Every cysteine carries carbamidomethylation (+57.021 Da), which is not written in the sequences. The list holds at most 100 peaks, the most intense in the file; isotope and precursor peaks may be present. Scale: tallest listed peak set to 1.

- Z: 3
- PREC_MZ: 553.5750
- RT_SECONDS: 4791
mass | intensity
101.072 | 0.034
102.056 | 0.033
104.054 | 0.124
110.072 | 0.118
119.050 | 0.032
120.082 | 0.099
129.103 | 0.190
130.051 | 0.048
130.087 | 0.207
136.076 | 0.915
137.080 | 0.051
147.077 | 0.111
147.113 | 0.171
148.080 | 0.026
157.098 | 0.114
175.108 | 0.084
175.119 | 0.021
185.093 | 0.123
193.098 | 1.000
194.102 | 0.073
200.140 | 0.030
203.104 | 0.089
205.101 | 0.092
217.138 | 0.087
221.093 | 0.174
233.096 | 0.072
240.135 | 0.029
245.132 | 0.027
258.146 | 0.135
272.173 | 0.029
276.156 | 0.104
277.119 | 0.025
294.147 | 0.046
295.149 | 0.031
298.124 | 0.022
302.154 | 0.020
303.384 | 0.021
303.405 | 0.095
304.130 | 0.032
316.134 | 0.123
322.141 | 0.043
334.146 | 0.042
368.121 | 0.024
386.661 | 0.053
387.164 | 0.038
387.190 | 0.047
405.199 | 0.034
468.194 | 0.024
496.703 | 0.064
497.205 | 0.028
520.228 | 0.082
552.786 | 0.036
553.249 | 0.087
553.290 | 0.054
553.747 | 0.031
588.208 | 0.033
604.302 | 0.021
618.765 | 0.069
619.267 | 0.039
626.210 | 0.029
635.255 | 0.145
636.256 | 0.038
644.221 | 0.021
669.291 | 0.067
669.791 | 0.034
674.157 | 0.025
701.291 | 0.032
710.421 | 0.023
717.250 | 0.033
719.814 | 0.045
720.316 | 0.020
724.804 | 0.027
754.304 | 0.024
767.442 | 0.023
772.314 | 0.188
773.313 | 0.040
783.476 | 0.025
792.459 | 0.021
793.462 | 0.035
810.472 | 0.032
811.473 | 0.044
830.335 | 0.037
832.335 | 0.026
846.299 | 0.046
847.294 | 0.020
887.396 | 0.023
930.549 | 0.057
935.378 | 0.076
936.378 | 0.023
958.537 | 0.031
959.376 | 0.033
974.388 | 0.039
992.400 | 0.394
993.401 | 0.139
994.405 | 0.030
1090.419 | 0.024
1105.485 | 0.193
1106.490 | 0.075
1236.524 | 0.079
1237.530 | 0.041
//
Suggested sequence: GYTTMLGYHDDEEK
Chance of being right: 99%
Chemical formula: C71H103N17O27S
Matched intensity: 77%
Species: Drosophila melanogaster
Observed mass: 1657.703 Da
Order taken from the database: G1-Y2
Labelled peaks:
102.056,immonium E
104.054,immonium M
110.072,immonium H
129.103,y1-H2O
130.087,y1-NH3
136.076,immonium Y
137.080,immonium Y M+1
147.113,y1
193.098,a2
194.102,a2 M+1
203.104,y3++
205.101,int TM-CO
217.138,int ML-CO
221.093,b2
233.096,int TM
245.132,int ML
258.146,y2-H2O
276.156,y2
294.147,a3
302.154,int MLG
304.130,b3-H2O
316.134,int TTM-H2O
322.141,b3
334.146,int TTM
368.121,int HDD
386.661,y6++
387.164,y6++ M+1
387.190,y3-H2O
405.199,y3
468.194,y7++
496.703,y8++
497.205,int YTTM
520.228,y4
618.765,y10++
619.267,y10++ M+1
635.255,y5
636.256,y5 M+1
669.291,y11++
669.791,y11++ M+1
719.814,y12++
720.316,y12++ M+1
754.304,y6-H2O
772.314,y6
773.313,y6 M+1
887.396,b8
935.378,y7
936.378,y7 M+1
974.388,y8-H2O
992.400,y8
993.401,y8 M+1
994.405,y8 M+2
1105.485,y9
1106.490,y9 M+1
1236.524,y10
1237.530,y10 M+1

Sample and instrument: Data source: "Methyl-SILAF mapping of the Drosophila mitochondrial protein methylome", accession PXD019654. The origin of the sample is Drosophila melanogaster. Proteins were digested with trypsin. Fragmentation | HCD.